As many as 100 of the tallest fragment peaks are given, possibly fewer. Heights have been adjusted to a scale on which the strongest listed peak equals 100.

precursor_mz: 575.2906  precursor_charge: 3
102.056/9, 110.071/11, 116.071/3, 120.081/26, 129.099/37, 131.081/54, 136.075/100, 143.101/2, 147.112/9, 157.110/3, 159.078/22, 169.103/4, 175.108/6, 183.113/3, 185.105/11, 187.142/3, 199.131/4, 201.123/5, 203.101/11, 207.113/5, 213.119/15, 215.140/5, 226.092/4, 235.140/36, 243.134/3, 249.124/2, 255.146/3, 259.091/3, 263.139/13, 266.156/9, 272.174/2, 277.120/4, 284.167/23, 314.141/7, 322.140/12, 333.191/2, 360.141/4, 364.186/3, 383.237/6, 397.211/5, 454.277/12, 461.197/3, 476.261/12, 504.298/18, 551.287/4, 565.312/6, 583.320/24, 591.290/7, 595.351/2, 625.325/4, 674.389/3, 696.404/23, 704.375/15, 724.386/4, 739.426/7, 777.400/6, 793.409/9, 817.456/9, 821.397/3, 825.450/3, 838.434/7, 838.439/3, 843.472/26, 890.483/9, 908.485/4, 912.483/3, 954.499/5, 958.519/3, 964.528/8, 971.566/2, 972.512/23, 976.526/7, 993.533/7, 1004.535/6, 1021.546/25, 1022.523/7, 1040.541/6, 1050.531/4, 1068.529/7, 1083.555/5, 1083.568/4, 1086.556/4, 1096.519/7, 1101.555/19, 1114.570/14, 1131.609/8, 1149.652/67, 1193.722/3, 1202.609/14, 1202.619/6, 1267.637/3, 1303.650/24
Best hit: SAYVTTEEFIEAVHK, high, 99%
Elemental formula: C78H118N18O26 | Backbone bonds with an ion: 13 of 14 | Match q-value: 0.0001 | Order not shown by the fragments: S1-A2
Matched peaks:
102.056 imm E
110.071 imm H
120.081 imm F
131.081 a2
136.075 imm Y
147.112 y1
159.078 b2
175.108 int TT-CO
183.113 int VT-H2O
201.123 int VT
203.101 int TT
215.140 int IE-CO
243.134 int IE
249.124 int EF-CO
259.091 int EE
263.139 int YV
277.120 int EF
284.167 y2
322.140 b3
360.141 int TEE
364.186 int YVT
383.237 y3
454.277 y4
551.287 y9²⁺
565.312 y5-H2O
583.320 y5
696.404 y6
825.450 y7-H2O
843.472 y7
954.499 y8-H2O
972.512 y8
1083.555 y9-H2O
1101.555 y9
1202.609 y10
1303.650 y11

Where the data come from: The digest was prepared with trypsin.